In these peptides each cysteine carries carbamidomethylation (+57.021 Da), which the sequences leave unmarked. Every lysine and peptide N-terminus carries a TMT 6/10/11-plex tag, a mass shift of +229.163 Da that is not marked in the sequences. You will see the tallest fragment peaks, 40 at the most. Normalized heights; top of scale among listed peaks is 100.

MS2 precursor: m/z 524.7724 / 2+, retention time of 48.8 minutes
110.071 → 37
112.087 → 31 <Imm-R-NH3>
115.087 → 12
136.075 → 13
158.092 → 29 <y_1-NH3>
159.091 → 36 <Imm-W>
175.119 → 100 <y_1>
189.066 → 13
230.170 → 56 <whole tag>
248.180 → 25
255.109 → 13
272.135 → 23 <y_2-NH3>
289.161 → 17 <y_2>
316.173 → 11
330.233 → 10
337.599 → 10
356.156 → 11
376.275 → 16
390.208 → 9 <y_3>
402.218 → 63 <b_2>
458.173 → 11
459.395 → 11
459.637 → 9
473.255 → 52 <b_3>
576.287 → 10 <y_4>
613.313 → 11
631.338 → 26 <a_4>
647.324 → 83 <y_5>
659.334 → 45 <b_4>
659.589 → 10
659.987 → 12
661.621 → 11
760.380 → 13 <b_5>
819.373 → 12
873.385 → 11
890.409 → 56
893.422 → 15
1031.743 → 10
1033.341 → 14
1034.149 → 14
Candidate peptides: {"GDAWTNR": "98%"}
Elemental formula: C42[13C]4H70N13[15N]O14
Monoisotopic mass: 1047.5300 Da
Share of listed intensity explained: 61%
Protein match: Calreticulin (Calr, P14211)
Protein's organism: Mus musculus
Measured neutral mass: 1047.530 Da
Cleavage: one end was not made by the enzyme

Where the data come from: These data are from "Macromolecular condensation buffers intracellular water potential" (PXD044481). The specimen is from Mus musculus. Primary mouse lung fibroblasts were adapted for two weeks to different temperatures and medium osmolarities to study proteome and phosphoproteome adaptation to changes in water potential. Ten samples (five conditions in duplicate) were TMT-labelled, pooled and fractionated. Conditions of this sample: material: primary lung fibroblasts; tmt channels: control, hypoosmotic, hyperosmotic, low temperature, high temperature (duplicates) mixed in one run. For digestion, trypsin was used. The mass spectrometer used was Q Exactive, with HCD as the fragmentation method.